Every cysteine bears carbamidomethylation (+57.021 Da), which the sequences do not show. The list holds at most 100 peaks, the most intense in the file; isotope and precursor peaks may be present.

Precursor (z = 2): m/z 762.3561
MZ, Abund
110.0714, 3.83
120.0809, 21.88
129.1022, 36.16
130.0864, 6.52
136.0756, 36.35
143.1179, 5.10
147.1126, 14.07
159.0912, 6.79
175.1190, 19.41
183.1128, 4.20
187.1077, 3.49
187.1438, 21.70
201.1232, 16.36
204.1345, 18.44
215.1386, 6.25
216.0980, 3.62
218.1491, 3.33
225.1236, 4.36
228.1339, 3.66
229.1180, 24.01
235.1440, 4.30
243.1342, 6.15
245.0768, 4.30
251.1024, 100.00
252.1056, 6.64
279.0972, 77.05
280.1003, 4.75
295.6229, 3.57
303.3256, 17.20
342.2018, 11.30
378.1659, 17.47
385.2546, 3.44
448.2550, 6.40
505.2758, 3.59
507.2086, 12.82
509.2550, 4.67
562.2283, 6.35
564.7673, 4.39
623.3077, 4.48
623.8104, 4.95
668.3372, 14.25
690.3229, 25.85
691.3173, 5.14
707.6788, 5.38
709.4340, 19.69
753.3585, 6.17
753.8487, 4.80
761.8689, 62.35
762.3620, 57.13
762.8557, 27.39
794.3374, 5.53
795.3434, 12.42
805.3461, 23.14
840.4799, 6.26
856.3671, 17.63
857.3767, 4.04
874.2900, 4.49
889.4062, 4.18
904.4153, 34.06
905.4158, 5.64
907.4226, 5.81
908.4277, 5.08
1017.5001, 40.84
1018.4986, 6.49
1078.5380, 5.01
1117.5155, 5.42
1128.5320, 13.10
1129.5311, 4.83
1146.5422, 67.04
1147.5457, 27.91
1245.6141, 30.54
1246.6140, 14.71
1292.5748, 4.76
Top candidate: DYVELVDYGPFGK + a sodium ion in place of a proton (+21.982 Da) (site open)
Chance of being right: 0.90
Alternative assignments: none
Peaks accounted for: 251.1024: a2 | 279.0972: b2 | 1146.5422: y10 | 1017.5001: y9 | 136.0756: Imm-Y | 129.1022: y1-H2O | 904.4153: y8 | 1245.6141: y11 | 1147.5457: y10 M+1 | 229.1180: internal VE | 805.3461: y7 | 120.0809: Imm-F | 204.1345: y2 | 856.3671: b7 | 378.1659: b3 | 201.1232: internal VE-CO | 1246.6140: y11 M+1 | 668.3372: y6 | 147.1126: y1 | 1128.5320: y10-H2O | 507.2086: b4 | 342.2018: internal VEL | 252.1056: a2 M+1 | 130.0864: y1-NH3 | 1018.4986: y9 M+1 | 448.2550: y4 | 215.1386: internal EL-CO | 243.1342: internal EL | 905.4158: y8 M+1 | 623.8104: y11++ M+1 | 1129.5311: y10-H2O M+1 | 753.8487: parent-NH3++ | 280.1003: b2 M+1 | 509.2550: y9++ | 623.3077: y11++ | 564.7673: y10-H2O++ | 225.1236: internal EL-H2O | 857.3767: b7 M+1 | 505.2758: y5 | 187.1077: y2-NH3

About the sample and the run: The sample: organism: microbial mat metagenome (Epsilon- and Gammaproteobacteria); material: filamentous microbial biofilm; setting: shallow-water marine gas vent, about 3 m depth; extract: total protein, Laemmli buffer and urea, in-gel trypsin digest; method: label-free nanoLC-MS/MS, C18, Q Exactive HF, data-dependent acquisition. Proteolysis was carried out with trypsin.